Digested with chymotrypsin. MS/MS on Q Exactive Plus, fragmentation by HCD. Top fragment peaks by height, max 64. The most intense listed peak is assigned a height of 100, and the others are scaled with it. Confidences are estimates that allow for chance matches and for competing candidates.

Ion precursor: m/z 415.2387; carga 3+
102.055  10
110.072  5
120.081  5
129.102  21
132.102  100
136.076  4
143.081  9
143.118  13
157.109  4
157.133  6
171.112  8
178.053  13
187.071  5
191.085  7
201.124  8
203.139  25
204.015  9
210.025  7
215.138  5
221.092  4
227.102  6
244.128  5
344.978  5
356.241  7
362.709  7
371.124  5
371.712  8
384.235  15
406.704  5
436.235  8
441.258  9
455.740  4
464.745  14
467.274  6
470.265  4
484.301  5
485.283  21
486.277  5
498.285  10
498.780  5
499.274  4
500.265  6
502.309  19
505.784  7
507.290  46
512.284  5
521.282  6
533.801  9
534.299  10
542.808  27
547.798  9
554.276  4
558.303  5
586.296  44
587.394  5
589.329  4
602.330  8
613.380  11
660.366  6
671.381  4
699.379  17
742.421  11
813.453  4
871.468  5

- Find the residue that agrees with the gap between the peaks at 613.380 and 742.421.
  The gap comes to 129.041. The residue that fits is glutamate (E), residue mass 129.043.

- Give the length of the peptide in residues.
  Residues: 11.

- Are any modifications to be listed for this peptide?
  No modification to report.

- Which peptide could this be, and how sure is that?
  RQVTKEEGLAL
Confidence: 99%
Could also be: -

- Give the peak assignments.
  {"y1": 132.102, "y2": 203.139, "b4": 485.283, "b3": 384.235, "b8++": 464.745, "b5": 613.380, "b6": 742.421, "imm E": 102.055, "b10-H2O++": 547.798, "b6++": 371.712, "b7++": 436.235, "b6-H2O++": 362.709, "a3": 356.241, "b9++": 521.282, "b4-H2O": 467.274, "b9-H2O++": 512.284, "b7": 871.468, "b8-H2O++": 455.740}